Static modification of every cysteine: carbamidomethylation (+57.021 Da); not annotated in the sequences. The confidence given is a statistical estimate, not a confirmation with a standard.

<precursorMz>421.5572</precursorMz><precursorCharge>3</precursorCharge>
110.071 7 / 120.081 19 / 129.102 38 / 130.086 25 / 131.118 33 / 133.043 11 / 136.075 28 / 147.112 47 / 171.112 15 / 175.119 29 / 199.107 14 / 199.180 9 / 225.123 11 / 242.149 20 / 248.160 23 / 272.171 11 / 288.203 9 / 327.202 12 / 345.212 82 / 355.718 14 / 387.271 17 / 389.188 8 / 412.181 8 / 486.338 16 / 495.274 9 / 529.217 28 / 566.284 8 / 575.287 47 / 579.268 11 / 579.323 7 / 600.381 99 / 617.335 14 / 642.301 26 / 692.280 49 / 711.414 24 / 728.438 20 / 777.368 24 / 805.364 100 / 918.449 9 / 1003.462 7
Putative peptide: ICRPDYIPTK
Confidence in the match: 99%
Other candidates: nothing close
Mods: only the fixed ones
Formula: C56H91N15O16S
Precursor mass error: +0.7 ppm
Cleavages seen: 7 of 9
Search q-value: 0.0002
Protein: Guanine nucleotide-binding protein subunit alpha-12-like (LOC116298423, A0A6P8I5V9)
Residues: 166-175
Observed mass: 1261.650 Da
Stretches of unproven order: R3-D5
Marked peaks: 129.102: y(1)-H2O, 130.086: y(1)-NH3, 133.043: C(cam) immonium, 136.075: Y immonium, 147.112: y(1), 171.112: int PT-CO, 199.107: int PT, 248.160: y(2), 327.202: y(3)-H2O, 345.212: y(3), 495.274: y(8)^2, 529.217: int CRPD, 566.284: y(9)-H2O^2, 575.287: y(9)^2, 642.301: b(5), 777.368: a(6), 805.364: b(6), 918.449: b(7)

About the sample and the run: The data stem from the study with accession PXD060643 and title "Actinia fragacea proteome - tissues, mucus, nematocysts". Biological source: Actinia fragacea. Recorded for this sample: material: nematocysts; extract: SDT buffer protein extract, trypsin digest. The digesting enzyme was trypsin. Acquired on Q Exactive HF.